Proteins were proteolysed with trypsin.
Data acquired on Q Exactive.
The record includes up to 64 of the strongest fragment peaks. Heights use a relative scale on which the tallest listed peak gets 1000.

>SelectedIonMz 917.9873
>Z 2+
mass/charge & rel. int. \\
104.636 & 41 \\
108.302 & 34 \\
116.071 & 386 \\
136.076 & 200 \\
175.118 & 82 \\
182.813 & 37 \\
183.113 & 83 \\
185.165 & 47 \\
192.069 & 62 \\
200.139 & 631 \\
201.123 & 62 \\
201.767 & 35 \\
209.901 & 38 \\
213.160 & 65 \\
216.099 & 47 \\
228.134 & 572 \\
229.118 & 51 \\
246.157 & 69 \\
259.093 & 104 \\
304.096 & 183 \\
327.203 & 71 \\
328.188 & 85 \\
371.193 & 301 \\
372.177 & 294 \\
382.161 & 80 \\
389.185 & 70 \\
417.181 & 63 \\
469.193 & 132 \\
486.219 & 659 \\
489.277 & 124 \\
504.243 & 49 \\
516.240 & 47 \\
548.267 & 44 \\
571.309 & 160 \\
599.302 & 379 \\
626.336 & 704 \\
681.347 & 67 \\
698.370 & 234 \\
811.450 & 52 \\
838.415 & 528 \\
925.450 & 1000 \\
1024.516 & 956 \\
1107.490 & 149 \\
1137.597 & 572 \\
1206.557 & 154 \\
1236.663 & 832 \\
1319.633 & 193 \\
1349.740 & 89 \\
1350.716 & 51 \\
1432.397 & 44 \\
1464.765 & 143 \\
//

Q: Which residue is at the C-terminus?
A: That is arginine (R).

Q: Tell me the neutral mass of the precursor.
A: 1833.960 Da, where the mass equals 2 times (m/z − 1.00728).

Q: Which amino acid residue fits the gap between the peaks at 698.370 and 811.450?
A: It works out to 113.080, which fits leucine or isoleucine (L/I) (residue mass 113.084).

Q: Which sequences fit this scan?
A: NLE[Methyl]DIVIVSPDHGGVTR
Match confidence: strong, 90%

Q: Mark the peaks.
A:
y9 925.450
y10 1024.516
y12 1236.663
y6 626.336
b4 486.219
a2 200.139
b2 228.134
y11 1137.597
y8 838.415
b5 599.302
b3 371.193
int. LE[Methyl]D 372.177
b6 698.370
a5 571.309
y14 1464.765
b4-NH3 469.193
y5 489.277
int. E[Methyl]D 259.093
y13 1349.740
int. DIV 328.188
int. VT-H2O 183.113
y1 175.118
b6-NH3 681.347
int. IV 213.160
int. VT 201.123
b7 811.450
int. DI 229.118
y10-NH3 2+ 504.243
int. IV-CO 185.165

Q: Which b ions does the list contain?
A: b2, b3, b4, b5, b6 and b7.